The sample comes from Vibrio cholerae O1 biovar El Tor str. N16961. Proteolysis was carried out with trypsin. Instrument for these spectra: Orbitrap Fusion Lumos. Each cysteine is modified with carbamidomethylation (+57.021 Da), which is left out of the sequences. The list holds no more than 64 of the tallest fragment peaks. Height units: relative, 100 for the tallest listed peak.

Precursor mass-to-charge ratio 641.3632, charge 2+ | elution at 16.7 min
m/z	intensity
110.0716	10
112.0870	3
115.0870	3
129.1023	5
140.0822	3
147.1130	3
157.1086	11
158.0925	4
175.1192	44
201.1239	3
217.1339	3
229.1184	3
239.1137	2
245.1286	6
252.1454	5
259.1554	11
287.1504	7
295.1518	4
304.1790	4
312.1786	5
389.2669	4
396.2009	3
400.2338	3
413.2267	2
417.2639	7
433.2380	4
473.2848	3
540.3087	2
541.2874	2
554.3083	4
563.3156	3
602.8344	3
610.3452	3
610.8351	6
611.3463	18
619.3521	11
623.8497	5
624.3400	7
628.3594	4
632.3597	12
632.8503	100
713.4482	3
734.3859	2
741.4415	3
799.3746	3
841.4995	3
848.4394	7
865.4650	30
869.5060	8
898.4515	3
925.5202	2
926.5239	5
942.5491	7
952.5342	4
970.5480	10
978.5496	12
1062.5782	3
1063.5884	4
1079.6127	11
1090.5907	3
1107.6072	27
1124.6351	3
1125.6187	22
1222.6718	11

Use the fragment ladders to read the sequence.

The precursor ion (m/z 641.3632, charge 2+) has a neutral mass of 1280.712 Da.

y series, C-terminal residue first, counted from water plus a proton (19.018):
y1 175.1192: +156.1014 = R
y2 312.1786: +137.0594 = H
y3 413.2267: +101.0481 = T
y4 541.2874: +128.0607 = Q
y 865.4650: +324.1776 = an unread stretch
y 978.5496: +113.0846 = L/I
y 1125.6187: +147.0691 = F
Intact peptide (MH+) less the final y ion: 156.10 = R

The b ions, taken from the N-terminus, build up from a proton (1.007):
b2 304.1790: +303.1717 = maybe F + R; order not shown
b3 417.2639: +113.0849 = L/I
b5 628.3594: +211.0955 = maybe N + P; order not shown
b6 741.4415: +113.0821 = L/I
b7 869.5060: +128.0645 = Q
b8 970.5480: +101.0420 = T
b9 1107.6072: +137.0592 = H
From the final b ion to the whole peptide (MH+ minus water): 156.10 = R

These singly charged ions give only part of the sequence: RFL[211.0955]LQTHR. L stands for leucine or isoleucine, which have the same mass.

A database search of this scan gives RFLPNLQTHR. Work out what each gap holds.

The gap of 211.0955 is PN, calculated 211.096.
Peptide mass: 1280.710 Da (calculated).

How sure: near certain
Marked peaks: y(1) +R (175.12), y(2) +H (312.18), y(3) +T (413.23), y(4) +Q (541.29), y(7) +PNL (865.47), y(7)(2+) (433.24), y(8) +L (978.55), y(9) +F (1125.62), y(9)(2+) (563.32), b(2) +RF (304.18), b(3) +L (417.26), b(5) +PN (628.36), b(6) +L (741.44), b(7) +Q (869.51), b(8) +T (970.55), b(9) +H (1107.61), b(9)(2+) (554.31), y(1)-H2O (157.11), y(1)-NH3 (158.09), y(2)-NH3 (295.15), y(3)-NH3 (396.20), y(7)-NH3 (848.44), b(2)-NH3 (287.15), b(3)-NH3 (400.23), b(5)-H2O (610.35), b(8)-H2O (952.53), b(9)-NH3 (1090.59), a(3) (389.27), a(6) (713.45), a(8) (942.55), a(9) (1079.61), prec-H2O(2+) (632.36), prec-NH3(2+) (632.85), int. TH (239.11), immonium H (110.07), immonium R-NH3 (112.09)